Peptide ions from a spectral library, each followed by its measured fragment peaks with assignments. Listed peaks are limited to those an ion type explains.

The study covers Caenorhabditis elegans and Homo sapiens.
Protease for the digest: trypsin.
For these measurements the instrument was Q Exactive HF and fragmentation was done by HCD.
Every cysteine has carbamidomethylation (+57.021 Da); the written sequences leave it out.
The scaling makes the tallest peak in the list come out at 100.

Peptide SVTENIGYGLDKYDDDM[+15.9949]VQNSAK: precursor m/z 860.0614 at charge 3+
[187.108] 100.00 b2;
[200.139] 31.97 y2-H2O;
[201.123] 41.51 y2-NH3;
[203.103] 32.15 internal-TE-CO;
[218.150] 22.24 y2;
[228.134] 29.54 internal-NI;
[231.098] 59.12 internal-TE;
[244.094] 25.68 internal-EN;
[244.129] 21.56 internal-DK;
[270.145] 30.07 b3-H2O;
[288.155] 38.68 b3;
[305.182] 29.98 y3;
[345.140] 67.39 internal-TEN;
[399.188] 21.21 b4-H2O;
[419.224] 39.89 y4;
[514.215] 20.85 b5-NH3;
[547.284] 35.88 y5;
[646.347] 25.29 y6;
[793.388] 22.17 y7;
[844.420] 21.31 y8-CH4SO;
[857.882] 20.74 y15++;
[935.922] 63.49 y17-CH4SO++;
[939.421] 30.50 y16++;
[967.931] 85.22 y17++;
[1024.469] 35.22 y18++;
[1049.492] 29.14 y19-CH4SO++;
[1081.488] 22.39 y19++;
[1237.540] 23.90 y11-CH4SO;
[1301.530] 33.55 y11
Confidence in the match: 0.99

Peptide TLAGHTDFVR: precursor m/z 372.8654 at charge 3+
[86.097] 100.00 imm L/I;
[88.040] 5.09 imm D;
[110.072] 29.64 imm H;
[120.081] 10.94 imm F;
[157.134] 23.49 internal-LA-CO;
[175.119] 29.17 y1;
[185.129] 18.25 internal-LA;
[187.144] 41.19 a2;
[195.089] 6.29 internal-GH;
[266.125] 5.23 internal-AGH;
[378.693] 12.38 y6-H2O++;
[387.698] 10.20 y6++;
[407.203] 6.62 y7-H2O++;
[421.256] 7.79 y3;
[451.728] 5.98 y8++;
[536.283] 5.70 y4;
[637.331] 13.37 y5
Confidence in the match: 0.99